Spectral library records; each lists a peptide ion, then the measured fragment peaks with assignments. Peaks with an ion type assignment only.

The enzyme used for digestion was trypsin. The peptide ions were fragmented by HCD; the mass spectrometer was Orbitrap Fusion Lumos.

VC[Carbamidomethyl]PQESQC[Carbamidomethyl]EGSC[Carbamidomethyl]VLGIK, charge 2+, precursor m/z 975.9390
129.103	7	y1-H2O
130.087	7	y1-NH3
147.113	17	y1
198.124	9	int. PQ-CO
226.119	52	int. PQ
232.112	11	a2
258.109	5	int. QE
260.107	34	b2
260.198	6	y2
317.220	32	y3
355.163	48	int. PQE
386.151	6	int. C[Carbamidomethyl]PQ
430.304	22	y4
442.195	10	int. PQES
515.194	7	int. C[Carbamidomethyl]PQE
529.373	6	y5
570.254	9	int. PQESQ
614.263	4	b5
689.404	6	y6
730.285	5	int. PQESQC[Carbamidomethyl]
776.436	6	y7
833.457	24	y8
837.387	8	y15-H2O^2+
837.883	21	y15-NH3^2+
846.392	100	y15^2+
926.407	8	y16^2+
962.499	16	y9
1122.531	26	y10
1233.566	6	y11-NH3
1250.589	9	y11
1337.622	30	y12
1466.665	19	y13
1691.776	11	y15
How sure: high

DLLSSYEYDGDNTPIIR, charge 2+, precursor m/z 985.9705
136.076	100	Y immonium
175.119	49	y1
201.124	72	a2
229.119	59	b2
342.203	32	b3
498.342	31	y4
885.480	48	y8
1000.508	34	y9
1163.569	58	y10
1292.616	34	y11
How sure: high